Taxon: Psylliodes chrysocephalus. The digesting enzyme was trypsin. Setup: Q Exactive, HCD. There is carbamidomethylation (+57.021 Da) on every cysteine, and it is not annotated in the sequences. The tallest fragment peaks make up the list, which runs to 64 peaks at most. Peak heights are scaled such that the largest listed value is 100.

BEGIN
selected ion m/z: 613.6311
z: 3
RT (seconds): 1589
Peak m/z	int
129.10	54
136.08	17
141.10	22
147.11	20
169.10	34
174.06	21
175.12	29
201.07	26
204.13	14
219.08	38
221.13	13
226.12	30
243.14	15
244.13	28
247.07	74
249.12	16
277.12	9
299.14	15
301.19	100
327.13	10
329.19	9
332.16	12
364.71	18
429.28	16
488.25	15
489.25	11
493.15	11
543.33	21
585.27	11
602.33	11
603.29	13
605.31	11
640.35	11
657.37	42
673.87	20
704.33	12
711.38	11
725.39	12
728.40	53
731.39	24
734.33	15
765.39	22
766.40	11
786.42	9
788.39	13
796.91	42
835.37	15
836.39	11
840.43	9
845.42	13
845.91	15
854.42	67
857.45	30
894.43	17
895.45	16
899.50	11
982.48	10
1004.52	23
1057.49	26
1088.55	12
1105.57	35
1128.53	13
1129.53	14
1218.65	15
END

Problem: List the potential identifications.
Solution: MDMDKITFEANNKPGK - very strong

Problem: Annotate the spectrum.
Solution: 147.11 (y(1)), 204.13 (y(2)), 301.19 (y(3)), 429.28 (y(4)), 543.33 (y(5)), 657.37 (y(6)), 329.19 (y(6)^2+), 728.40 (y(7)), 364.71 (y(7)^2+), 857.45 (y(8)), 1004.52 (y(9)), 1105.57 (y(10)), 1218.65 (y(11)), 673.87 (y(12)^2+), 731.39 (y(13)^2+), 796.91 (y(14)^2+), 854.42 (y(15)^2+), 247.07 (b(2)), 493.15 (b(4)), 734.33 (b(6)), 835.37 (b(7)), 129.10 (y(1)-18), 640.35 (y(6)-17), 711.38 (y(7)-17), 1088.55 (y(10)-17), 788.39 (y(14)-17^2+), 845.42 (y(15)-18^2+), 845.91 (y(15)-17^2+), 219.08 (a(2)), 221.13 (TF-28 internal), 243.14 (NK internal), 244.13 (DK internal), 249.12 (TF internal), 277.12 (FE internal), 488.25 (MDKI internal)

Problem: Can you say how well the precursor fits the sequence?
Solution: Since the calculated m/z is 613.6307, the error works out to +0.7 ppm.

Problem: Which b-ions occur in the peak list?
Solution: b2, b4, b6 and b7.

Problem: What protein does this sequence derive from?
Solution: Apolipophorin (PSYICH_LOCUS3168, A0A9P0CET2), residues 1937 to 1952.